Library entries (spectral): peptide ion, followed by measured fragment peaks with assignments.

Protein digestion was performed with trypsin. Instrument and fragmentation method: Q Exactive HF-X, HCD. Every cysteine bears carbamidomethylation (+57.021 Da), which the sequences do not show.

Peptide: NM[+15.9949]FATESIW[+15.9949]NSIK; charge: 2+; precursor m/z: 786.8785
120.08|13.7 <Imm-F>, 129.10|11.3 <y1-H2O>, 136.08|12.8, 147.11|13.6 <y1>, 170.09|25.8, 175.12|6.5
181.06|39.0, 182.07|9.5, 185.17|11.7, 186.13|12.3, 198.09|13.7 <b2-CH4SO>, 213.16|10.6
245.06|12.7 <b2-NH3>, 260.20|6.5 <y2>, 262.09|100.0 <b2>, 284.20|12.1, 289.17|7.1, 299.15|9.6
345.16|8.8 <b3-CH4SO>, 347.23|8.7 <y3>, 361.19|7.1, 409.16|31.3 <b3>, 428.29|7.1, 461.28|9.6 <y4>
476.22|6.8, 480.20|11.7 <b4>, 628.32|7.3, 645.34|57.6 <y5-H2O>, 663.35|16.4 <y5>, 680.35|29.5
863.47|19.2 <y7>, 931.48|8.3, 963.45|9.4, 992.52|12.9 <y8>, 1057.55|6.4, 1093.57|29.7 <y9>
1164.60|22.5 <y10>, 1311.68|23.9 <y11>, 1359.69|7.4, 1360.68|9.3
Reliability: probable, 90%

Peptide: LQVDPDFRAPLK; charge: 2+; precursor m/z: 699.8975
129.10|10.7 <y1-H2O>, 130.09|8.0 <y1-NH3>, 131.12|27.7, 136.08|8.4, 147.11|16.6 <y1>, 161.08|5.2
175.12|6.3, 189.07|8.6, 197.13|5.4, 200.14|5.2, 225.13|18.0 <b2-NH3>, 242.15|100.0 <b2>
246.18|13.5, 267.12|13.7, 341.15|5.1, 341.22|9.8 <b3>, 343.17|5.2 <internal QVD>, 367.08|6.9
456.25|11.3 <b4>, 472.28|20.7 <y8++>, 568.13|87.6, 579.33|6.9 <y10++>, 634.84|9.0 <y11-NH3++>, 643.35|7.6 <y11++>
681.38|11.4, 682.38|14.6, 729.40|5.8, 731.47|27.8 <y6>, 797.46|8.9, 815.46|5.3
830.51|7.6, 832.51|70.7, 911.55|4.8, 925.52|11.2, 943.55|76.2 <y8>, 1030.63|8.4
1058.58|22.5 <y9>, 1112.61|6.9, 1154.56|7.8, 1157.65|30.6 <y10>
Reliability: secure, 99%

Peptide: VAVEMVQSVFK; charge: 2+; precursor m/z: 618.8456
120.08|52.5 <Imm-F>, 129.10|12.6 <y1-H2O>, 136.08|11.9, 143.12|59.3 <a2>, 147.11|13.3 <y1>, 171.12|100.0 <b2>
187.15|11.5, 199.18|15.0, 201.13|27.7 <internal VE-CO>, 225.16|15.0, 227.18|15.1, 229.12|37.8 <internal VE>
233.17|26.8, 235.11|12.0, 243.14|17.2, 245.08|36.3, 261.16|30.9, 263.11|32.4
270.18|18.0 <b3>, 294.19|20.1 <y2>, 300.16|8.9 <internal AVE>, 346.14|9.1, 358.17|36.0, 360.16|11.3 <internal VEM>
374.14|18.5, 376.19|27.4, 392.15|70.0, 399.23|8.8 <b4>, 460.21|11.6, 477.24|16.8
480.29|22.0 <y4>, 505.23|11.2, 591.32|8.6 <y5-NH3>, 608.35|21.9 <y5>, 662.36|9.8, 707.42|33.4 <y6>
838.46|55.0 <y7>, 967.50|62.7 <y8>, 1066.57|31.1 <y9>, 1137.61|14.1 <y10>
Reliability: secure, 99%